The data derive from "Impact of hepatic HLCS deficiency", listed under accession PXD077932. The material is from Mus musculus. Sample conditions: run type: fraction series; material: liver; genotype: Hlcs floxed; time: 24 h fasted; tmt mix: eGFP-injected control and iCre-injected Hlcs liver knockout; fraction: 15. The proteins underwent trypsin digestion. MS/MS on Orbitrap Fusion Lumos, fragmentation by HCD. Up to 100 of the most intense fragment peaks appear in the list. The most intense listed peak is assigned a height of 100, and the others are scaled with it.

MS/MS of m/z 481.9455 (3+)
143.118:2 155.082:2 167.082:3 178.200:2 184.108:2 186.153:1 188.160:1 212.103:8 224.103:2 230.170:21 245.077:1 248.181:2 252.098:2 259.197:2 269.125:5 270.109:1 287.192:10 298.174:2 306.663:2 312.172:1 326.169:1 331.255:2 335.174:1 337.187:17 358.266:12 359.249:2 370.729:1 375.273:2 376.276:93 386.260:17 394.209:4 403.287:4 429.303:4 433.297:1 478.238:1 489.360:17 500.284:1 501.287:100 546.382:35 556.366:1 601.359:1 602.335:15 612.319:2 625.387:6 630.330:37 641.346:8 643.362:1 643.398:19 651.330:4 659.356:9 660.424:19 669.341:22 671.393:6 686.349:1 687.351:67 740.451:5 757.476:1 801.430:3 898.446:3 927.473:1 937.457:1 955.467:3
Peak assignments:
376.28	y1 +K[TMT6plex]
489.36	y2 +L
546.38	y3 +G
660.42	y4 +N
757.48	y5 +P
287.19	b1 +[TMT6plex]-G
386.26	b2 +V
501.29	b3 +D
630.33	b4 +E
687.35	b5 +G
898.45	b7 +PN
955.47	b8 +G
359.25	y1-NH3
643.40	y4-NH3
740.45	y5-NH3
370.73	y5-NH3++
612.32	b4-H2O
669.34	b5-H2O
937.46	b8-H2O
259.20	a1
358.27	a2
602.34	a4
659.36	a5
927.47	a8
155.08	internal GP
184.11	internal PN-CO
212.10	internal PN
245.08	internal DE
269.13	internal GPN
230.17	whole tag
Suggested sequence: [TMT6plex]-GVDEGPNGLK[TMT6plex]
Confidence: 0.99
Cleavages seen: 9 of 9
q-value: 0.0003
Protein match: Glycerol-3-phosphate dehydrogenase [NAD(+)], cytoplasmic (Gpd1, P13707)
Protein positions: 121-130
Precursor neutral mass: 1442.815 Da